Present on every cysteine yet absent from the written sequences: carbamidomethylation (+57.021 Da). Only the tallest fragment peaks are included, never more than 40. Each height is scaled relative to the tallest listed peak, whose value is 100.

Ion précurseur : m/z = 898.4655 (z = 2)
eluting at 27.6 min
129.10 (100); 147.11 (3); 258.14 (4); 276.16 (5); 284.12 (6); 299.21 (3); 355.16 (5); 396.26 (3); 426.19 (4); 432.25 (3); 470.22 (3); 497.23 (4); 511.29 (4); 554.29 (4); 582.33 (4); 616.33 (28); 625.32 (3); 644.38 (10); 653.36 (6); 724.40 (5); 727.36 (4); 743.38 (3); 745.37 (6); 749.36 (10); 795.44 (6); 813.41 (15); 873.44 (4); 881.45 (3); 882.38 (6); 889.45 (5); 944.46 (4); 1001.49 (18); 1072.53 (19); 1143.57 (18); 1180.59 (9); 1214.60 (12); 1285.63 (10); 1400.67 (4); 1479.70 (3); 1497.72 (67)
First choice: GLKPDAAAAGAQEPSGVEK - 0.99
Molecular formula: C76H126N22O28
Monoisotopic mass: 1794.9112 Da
Matched intensity: 93%
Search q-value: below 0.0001
Protein: Translin (A0A7M7Q1V5)
Position in protein: 220-238
Observed mass: 1794.916 Da
Residues the ladder does not order: G1-L2, P14-S15, G16-V17
Assignments:
129.10 (100) [y1-H2O]; 147.11 (3) [y1]; 258.14 (4) [y2-H2O]; 276.16 (5) [y2]; 284.12 (6) [PDA internal]; 299.21 (3) [b3]; 355.16 (5) [QEP internal]; 396.26 (3) [b4]; 426.19 (4) [AQEP internal]; 432.25 (3) [y4]; 470.22 (3) [PSGVE internal]; 497.23 (4) [PDAAAA internal]; 511.29 (4) [b5]; 554.29 (4) [n/a]; 582.33 (4) [b6]; 616.33 (28) [y6]; 625.32 (3) [n/a]; 644.38 (10) [n/a]; 653.36 (6) [b7]; 724.40 (5) [b8]; 727.36 (4) [y7-H2O]; 743.38 (3) [n/a]; 745.37 (6) [y7]; 749.36 (10) [y16^2+]; 795.44 (6) [b9]; 813.41 (15) [y17^2+]; 873.44 (4) [y8]; 881.45 (3) [n/a]; 882.38 (6) [n/a]; 889.45 (5) [precursor-H2O^2+]; 944.46 (4) [y9]; 1001.49 (18) [y10]; 1072.53 (19) [y11]; 1143.57 (18) [y12]; 1180.59 (9) [b13]; 1214.60 (12) [y13]; 1285.63 (10) [y14]; 1400.67 (4) [y15]; 1479.70 (3) [y16-H2O]; 1497.72 (67) [y16]

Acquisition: The sample comes from Nasonia vitripennis. The digest was prepared with trypsin. Mass spectrometer: Q Exactive HF.